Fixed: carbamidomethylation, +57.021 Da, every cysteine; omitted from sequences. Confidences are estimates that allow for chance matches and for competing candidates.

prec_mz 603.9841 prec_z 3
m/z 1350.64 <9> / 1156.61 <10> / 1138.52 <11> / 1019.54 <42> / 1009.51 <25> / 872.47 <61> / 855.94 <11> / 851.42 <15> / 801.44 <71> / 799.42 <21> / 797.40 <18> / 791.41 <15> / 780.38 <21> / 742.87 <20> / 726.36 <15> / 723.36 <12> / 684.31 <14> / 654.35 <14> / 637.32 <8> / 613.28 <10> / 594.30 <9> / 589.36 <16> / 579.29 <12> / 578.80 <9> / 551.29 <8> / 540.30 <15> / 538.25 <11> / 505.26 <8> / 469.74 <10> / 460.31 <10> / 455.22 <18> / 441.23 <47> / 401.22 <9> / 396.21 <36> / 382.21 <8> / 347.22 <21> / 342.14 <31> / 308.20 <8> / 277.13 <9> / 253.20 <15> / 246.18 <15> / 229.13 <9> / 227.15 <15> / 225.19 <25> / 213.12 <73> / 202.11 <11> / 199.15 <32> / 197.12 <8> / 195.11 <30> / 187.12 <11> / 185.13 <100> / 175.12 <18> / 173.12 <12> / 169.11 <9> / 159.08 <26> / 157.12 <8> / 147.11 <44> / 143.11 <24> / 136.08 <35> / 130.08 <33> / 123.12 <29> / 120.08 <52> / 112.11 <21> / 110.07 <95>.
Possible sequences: {"[Delta:H(2)C(2)]-VSLDVNHFAPDELTVK": "75%"}
Neutral mass: 1808.930 Da
Fragment assignments:
m/z 1350.64 <9> [b12] / 1156.61 <10> [y10] / 1138.52 <11> [unassigned] / 1019.54 <42> [y9] / 1009.51 <25> [b9] / 872.47 <61> [y8] / 855.94 <11> [unassigned] / 851.42 <15> [unassigned] / 801.44 <71> [y7] / 799.42 <21> [y14(2+)] / 797.40 <18> [unassigned] / 791.41 <15> [b7] / 780.38 <21> [unassigned] / 742.87 <20> [y13(2+)] / 726.36 <15> [unassigned] / 723.36 <12> [b13-H2O(2+)] / 684.31 <14> [unassigned] / 654.35 <14> [b6] / 637.32 <8> [b6-NH3] / 613.28 <10> [unassigned] / 594.30 <9> [unassigned] / 589.36 <16> [y5] / 579.29 <12> [unassigned] / 578.80 <9> [y10(2+)] / 551.29 <8> [unassigned] / 540.30 <15> [b5] / 538.25 <11> [unassigned] / 505.26 <8> [b9(2+)] / 469.74 <10> [b8(2+)] / 460.31 <10> [y4] / 455.22 <18> [unassigned] / 441.23 <47> [b4] / 401.22 <9> [y7(2+)] / 396.21 <36> [b7(2+)] / 382.21 <8> [unassigned] / 347.22 <21> [unassigned] / 342.14 <31> [unassigned] / 308.20 <8> [b3-H2O] / 277.13 <9> [unassigned] / 253.20 <15> [unassigned] / 246.18 <15> [y2] / 229.13 <9> [unassigned] / 227.15 <15> [unassigned] / 225.19 <25> [unassigned] / 213.12 <73> [unassigned] / 202.11 <11> [unassigned] / 199.15 <32> [unassigned] / 197.12 <8> [unassigned] / 195.11 <30> [b2-H2O] / 187.12 <11> [unassigned] / 185.13 <100> [a2] / 175.12 <18> [unassigned] / 173.12 <12> [unassigned] / 169.11 <9> [unassigned] / 159.08 <26> [unassigned] / 157.12 <8> [unassigned] / 147.11 <44> [y1] / 143.11 <24> [unassigned] / 136.08 <35> [unassigned] / 130.08 <33> [unassigned] / 123.12 <29> [unassigned] / 120.08 <52> [imm. F] / 112.11 <21> [unassigned] / 110.07 <95> [imm. H].

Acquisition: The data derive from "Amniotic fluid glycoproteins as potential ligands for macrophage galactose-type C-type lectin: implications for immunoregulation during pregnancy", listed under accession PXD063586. The sample derives from Homo sapiens. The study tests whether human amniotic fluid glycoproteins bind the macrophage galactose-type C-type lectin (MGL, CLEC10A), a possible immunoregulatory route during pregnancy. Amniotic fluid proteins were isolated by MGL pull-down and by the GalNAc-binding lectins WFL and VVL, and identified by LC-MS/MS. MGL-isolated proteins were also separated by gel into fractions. Sample conditions: material: amniotic fluid. Proteins were subjected to digestion with trypsin. Mass spectrometer: Orbitrap Exploris 480.